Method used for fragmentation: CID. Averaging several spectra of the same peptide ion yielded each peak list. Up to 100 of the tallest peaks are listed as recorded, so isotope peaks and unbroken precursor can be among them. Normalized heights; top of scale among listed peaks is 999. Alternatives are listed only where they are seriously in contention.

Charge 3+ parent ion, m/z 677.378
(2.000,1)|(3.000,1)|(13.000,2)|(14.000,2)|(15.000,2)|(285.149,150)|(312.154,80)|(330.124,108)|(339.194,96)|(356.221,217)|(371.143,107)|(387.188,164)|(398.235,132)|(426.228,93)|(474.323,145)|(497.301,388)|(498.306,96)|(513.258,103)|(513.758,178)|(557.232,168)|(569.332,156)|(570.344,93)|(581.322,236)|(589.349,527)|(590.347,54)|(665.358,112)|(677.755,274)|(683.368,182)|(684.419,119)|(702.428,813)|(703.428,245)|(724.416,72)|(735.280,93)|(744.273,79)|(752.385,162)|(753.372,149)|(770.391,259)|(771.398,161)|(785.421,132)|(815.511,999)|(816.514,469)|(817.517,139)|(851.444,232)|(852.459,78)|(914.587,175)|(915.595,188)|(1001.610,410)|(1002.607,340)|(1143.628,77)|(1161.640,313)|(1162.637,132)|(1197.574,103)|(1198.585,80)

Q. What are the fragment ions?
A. 815.511 (y7), 702.428 (y6), 589.349 (y5), 816.514 (y7 M+1), 1001.610 (y9), 497.301 (b5), 1002.607 (y9 M+1), 1161.640 (y10), 770.391 (b8), 703.428 (y6 M+1), 581.322 (y10++), 851.444 (b9-H2O), 915.595 (y8 M+1), 683.368 (b7), 914.587 (y8), 387.188 (int IADS), 752.385 (b8-H2O), 771.398 (b8 M+1), 285.149 (b3), 753.372 (b8-NH3), 474.323 (y4), 817.517 (y7 M+2), 398.235 (int NVIA), 1162.637 (y10 M+1), 684.419 (y6-H2O), 665.358 (b7-H2O), 1197.574 (b12-H2O), 498.306 (b5 M+1), 1198.585 (b12-H2O M+1), 852.459 (b9-H2O M+1), 1143.628 (y10-H2O), 590.347 (y5 M+1)

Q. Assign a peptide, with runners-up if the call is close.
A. AVNVIADSVC[Carbamidomethyl]SVLLDTIIK
Chance of being right: 98%
Other candidates: -

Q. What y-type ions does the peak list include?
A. y4, y5, y6, y7, y8, y9 and y10.

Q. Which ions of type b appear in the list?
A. b3, b5, b7 and b8.